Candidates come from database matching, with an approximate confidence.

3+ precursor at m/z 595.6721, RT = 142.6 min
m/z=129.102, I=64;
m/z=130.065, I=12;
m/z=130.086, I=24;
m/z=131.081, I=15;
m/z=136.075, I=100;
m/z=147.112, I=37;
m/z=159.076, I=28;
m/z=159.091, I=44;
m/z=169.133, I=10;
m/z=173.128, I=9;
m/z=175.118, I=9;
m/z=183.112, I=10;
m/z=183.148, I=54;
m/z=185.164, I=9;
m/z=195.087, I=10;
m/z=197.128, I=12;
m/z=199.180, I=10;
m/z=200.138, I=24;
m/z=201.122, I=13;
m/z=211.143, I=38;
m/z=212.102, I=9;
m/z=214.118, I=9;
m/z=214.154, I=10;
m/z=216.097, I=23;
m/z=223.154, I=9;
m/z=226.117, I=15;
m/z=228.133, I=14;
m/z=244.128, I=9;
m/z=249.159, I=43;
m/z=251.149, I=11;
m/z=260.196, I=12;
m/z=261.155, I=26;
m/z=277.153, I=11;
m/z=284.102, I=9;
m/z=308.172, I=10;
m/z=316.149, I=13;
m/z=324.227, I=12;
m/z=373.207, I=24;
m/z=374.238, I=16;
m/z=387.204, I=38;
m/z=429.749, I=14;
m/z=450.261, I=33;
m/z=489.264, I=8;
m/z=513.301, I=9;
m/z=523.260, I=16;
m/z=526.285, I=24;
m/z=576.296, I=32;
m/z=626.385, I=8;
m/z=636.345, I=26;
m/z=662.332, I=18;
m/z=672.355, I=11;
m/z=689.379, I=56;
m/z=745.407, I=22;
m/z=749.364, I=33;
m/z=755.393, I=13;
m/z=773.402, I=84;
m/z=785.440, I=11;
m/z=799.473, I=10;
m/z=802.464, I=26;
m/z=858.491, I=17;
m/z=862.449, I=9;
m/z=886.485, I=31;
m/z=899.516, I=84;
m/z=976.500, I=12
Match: TGGLGHIHIPLLSDLNK
Match confidence: confident, 99%
Competing matches: none in contention
Mods: none; Elemental formula: C80H133N23O23; Monoisotopic mass: 1783.9945 Da; Precursor error: +0.0 ppm; Intensity explained: 68%; Cleavages seen: 13 of 16; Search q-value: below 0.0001; Protein: Thioredoxin-dependent peroxide reductase, mitochondrial (PRDX3, A0A671XM95); Species: Sparus aurata
Peak assignments: 129.102 [y1-H2O], 130.086 [y1-NH3], 131.081 [y2++], 147.112 [y1], 159.076 [b2], 173.128 [internal LS-CO], 183.112 [internal LS-H2O], 183.148 [internal IP-CO], 195.087 [internal GH], 200.138 [internal LN-CO], 201.122 [internal LS], 211.143 [internal IP], 216.097 [b3], 223.154 [internal HI-CO], 228.133 [internal LN], 244.128 [y2-NH3], 251.149 [internal HI], 261.155 [y2], 308.172 [internal LGH], 316.149 [internal LSD], 324.227 [internal IPL], 374.238 [y3], 387.204 [b8++], 450.261 [y8++], 489.264 [y4], 523.260 [b6], 526.285 [internal PLLSD], 576.296 [y5], 636.345 [b7], 672.355 [y6-NH3], 689.379 [y6], 745.407 [a8], 755.393 [b8-H2O], 773.402 [b8], 785.440 [y7-NH3], 802.464 [y7], 858.491 [a9], 886.485 [b9], 899.516 [y8]

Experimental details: The analysed material came from Sparus aurata. Experimental condition: material: skin mucus; treatment: hypoxia. Proteins were cut into peptides with trypsin. Instrument for these spectra: Q Exactive.